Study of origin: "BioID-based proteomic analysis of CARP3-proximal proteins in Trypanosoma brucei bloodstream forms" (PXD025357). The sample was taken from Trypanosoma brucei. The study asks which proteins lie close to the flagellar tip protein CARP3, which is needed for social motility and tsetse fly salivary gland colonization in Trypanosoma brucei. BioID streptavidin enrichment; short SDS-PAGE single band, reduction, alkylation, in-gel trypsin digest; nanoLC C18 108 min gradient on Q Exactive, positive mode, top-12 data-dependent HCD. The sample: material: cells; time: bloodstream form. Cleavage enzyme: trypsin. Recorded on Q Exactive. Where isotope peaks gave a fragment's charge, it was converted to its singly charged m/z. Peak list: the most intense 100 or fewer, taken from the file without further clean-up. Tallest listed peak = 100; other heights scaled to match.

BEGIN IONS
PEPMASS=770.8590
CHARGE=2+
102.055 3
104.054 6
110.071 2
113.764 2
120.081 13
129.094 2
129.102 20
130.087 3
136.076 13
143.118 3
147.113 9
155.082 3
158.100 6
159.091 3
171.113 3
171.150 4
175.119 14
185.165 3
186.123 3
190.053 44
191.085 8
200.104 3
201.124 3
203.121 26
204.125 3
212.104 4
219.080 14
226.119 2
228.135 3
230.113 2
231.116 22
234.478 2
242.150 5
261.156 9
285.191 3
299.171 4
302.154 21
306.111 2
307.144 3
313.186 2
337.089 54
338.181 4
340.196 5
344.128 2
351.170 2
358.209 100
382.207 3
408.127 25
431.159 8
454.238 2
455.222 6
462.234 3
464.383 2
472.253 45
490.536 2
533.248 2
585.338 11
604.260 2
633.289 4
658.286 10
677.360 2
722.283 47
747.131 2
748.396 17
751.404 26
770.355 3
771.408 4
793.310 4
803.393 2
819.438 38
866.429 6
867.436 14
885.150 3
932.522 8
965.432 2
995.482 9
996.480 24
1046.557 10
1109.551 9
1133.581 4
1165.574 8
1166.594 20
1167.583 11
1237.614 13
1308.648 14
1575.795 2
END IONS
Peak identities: 104.05 = immonium M; 129.10 = y1-H2O; 130.09 = y1-NH3; 136.08 = immonium Y; 147.11 = y1; 155.08 = internal-PG; 186.12 = y2-H2O; 190.05 = b1; 191.09 = internal-M[Oxidation]A-CO; 212.10 = internal-NP; 219.08 = internal-M[Oxidation]A; 228.14 = internal-NL; 261.16 = y3; 299.17 = internal-NLA; 306.11 = internal-M[Oxidation]AS; 337.09 = b2; 340.20 = y4-H2O; 344.13 = b3-CH4SO; 358.21 = y4; 382.21 = internal-INPG; 408.13 = b3; 431.16 = b4-CH4SO; 455.22 = y5-NH3; 462.23 = internal-NLAY; 472.25 = y5; 585.34 = y6; 658.29 = b6-CH4SO; 722.28 = b6; 748.40 = y7; 819.44 = y8; 932.52 = y9; 1046.56 = y10
Best match: [Acetyl]-M[Oxidation]M[Oxidation]ASNLAYINPGGK (99%)
Modifications: acetylation on the N-terminus, oxidation on M1 and oxidation on M2
Formula: C65H105N17O22S2
Monoisotopic mass: 1539.7062 Da
Error: -1.8 ppm
Intensity explained: 60%
Cleavages seen: 12 of 13
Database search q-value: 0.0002
Protein: T-complex protein 1, zeta subunit, putative (Tb11.02.0750, Q386I7)
Location: 1-14
Neutral mass: 1539.703 Da
Stretches of unproven order: none